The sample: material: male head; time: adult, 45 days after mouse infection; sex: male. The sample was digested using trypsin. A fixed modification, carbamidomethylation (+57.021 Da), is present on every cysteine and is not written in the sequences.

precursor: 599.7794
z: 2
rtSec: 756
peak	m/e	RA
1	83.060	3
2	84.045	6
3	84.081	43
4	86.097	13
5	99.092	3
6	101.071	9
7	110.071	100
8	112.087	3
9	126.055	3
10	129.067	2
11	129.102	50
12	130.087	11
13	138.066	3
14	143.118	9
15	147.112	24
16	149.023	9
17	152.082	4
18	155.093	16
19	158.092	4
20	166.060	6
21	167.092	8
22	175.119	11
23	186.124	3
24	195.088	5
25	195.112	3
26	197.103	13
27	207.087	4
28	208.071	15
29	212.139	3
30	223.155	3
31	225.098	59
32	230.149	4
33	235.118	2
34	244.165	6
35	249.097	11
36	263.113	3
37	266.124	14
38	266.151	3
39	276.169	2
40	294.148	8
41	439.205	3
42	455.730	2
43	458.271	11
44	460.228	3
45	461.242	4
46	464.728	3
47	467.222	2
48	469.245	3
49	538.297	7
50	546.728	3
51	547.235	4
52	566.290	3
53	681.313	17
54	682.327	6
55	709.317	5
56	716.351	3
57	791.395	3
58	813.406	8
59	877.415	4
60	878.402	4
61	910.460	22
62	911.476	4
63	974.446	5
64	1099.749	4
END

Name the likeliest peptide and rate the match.
SHPPASNVDM(+15.99)K
Confidence in the match: confident, 99%

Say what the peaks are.
84.081 is Imm-K-NH3 | 110.071 is Imm-H | 129.102 is y1-H2O | 130.087 is y1-NH3 | 147.112 is y1 | 197.103 is a2 | 207.087 is b2-H2O | 225.098 is b2 | 230.149 is y2-CH4SO | 266.151 is PPA internal | 294.148 is y2 | 439.205 is y8(2+) | 467.222 is PPASN internal | 566.290 is PPASNV internal | 709.317 is y6 | 716.351 is y7-CH4SO | 813.406 is y8-CH4SO | 877.415 is y8 | 910.460 is y9-CH4SO

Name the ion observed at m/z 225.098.
m/z 225.098 is assigned as b2, that is, the first 2 residues (SH), charge 1+.

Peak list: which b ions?
b2.

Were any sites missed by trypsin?
No.